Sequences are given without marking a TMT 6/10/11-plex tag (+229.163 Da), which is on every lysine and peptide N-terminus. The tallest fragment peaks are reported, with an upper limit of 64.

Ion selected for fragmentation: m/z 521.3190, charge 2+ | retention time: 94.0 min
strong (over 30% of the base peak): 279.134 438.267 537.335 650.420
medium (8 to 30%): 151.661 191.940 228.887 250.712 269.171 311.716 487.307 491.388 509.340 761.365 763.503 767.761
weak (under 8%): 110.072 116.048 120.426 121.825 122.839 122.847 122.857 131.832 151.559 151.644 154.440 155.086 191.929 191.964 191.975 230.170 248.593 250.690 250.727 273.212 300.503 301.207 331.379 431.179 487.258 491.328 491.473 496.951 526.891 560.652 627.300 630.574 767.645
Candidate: AHVILPY
Confidence in the match: 85%
Mods: only the fixed ones; Intensity explained: 53%; Source protein: Adenylosuccinate synthetase (purA, A0A853J168); Location: 102-108; Cleavage: one end was not made by the enzyme
Peak assignments: {"y2": 279.134, "b1": 301.207, "b2": 438.267, "b3": 537.335, "b4": 650.420, "b5": 763.503, "a1": 273.212, "a3": 509.340, "immonium H": 110.072, "tag ion": 230.170}

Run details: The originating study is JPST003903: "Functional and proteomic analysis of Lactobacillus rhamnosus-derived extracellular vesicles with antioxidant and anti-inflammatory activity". The sample was taken from Lacticaseibacillus rhamnosus. The sample: strain: BS-Pro-8 (KCTC 15876BP); material: bacterial vesicles (extracellular vesicles and cell-derived vesicles, pooled); method: TMT 6-plex, nano-LC C18, Orbitrap Exploris 480; tmt channels: extracellular vesicles and cell-derived vesicles. Protein cleavage by trypsin. Fragmented by HCD.